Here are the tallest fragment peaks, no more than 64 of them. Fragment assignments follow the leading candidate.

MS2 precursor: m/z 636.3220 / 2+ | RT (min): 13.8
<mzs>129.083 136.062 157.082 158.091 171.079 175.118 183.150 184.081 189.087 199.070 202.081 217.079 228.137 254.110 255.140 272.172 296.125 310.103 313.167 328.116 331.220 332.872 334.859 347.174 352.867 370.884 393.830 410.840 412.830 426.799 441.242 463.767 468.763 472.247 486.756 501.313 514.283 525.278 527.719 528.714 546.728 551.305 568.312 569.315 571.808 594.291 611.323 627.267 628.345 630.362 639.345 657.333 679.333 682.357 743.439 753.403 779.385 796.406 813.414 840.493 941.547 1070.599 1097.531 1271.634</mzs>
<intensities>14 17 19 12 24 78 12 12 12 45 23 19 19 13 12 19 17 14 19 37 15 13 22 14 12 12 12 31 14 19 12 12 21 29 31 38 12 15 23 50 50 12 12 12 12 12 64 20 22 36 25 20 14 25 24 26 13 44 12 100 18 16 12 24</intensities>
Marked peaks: 175.12 (y1 +R), 331.22 (y2 +R), 628.35 (y5 +PAE), 463.77 (y8(2+) +INA), 571.81 (y10(2+) +SE), 217.08 (b2 +ES), 1097.53 (b10), 158.09 (y1-NH3), 514.28 (y4-NH3), 611.32 (y5-NH3), 682.36 (y6-NH3), 796.41 (y7-NH3), 199.07 (b2-H2O), 328.12 (b3-H2O), 627.27 (b6-NH3), 189.09 (a2), 1271.63 (precursor)
Rank 1: ESEINAPAERR
Confidence in the match: 0.85
Other contenders: other (confidence 0.15)
Elemental formula: C51H86N18O20 | Mass error: +2.3 ppm | Intensity explained: 32% | Bonds covered: 6 of 10 | Observed mass: 1270.629 Da | Order taken from the database: I4-A6, P7-E9

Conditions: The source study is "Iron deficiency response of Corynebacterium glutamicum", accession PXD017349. The sample was sourced from Corynebacterium glutamicum ATCC 13032. The protease used was trypsin. Acquisition instrument: TripleTOF 6600.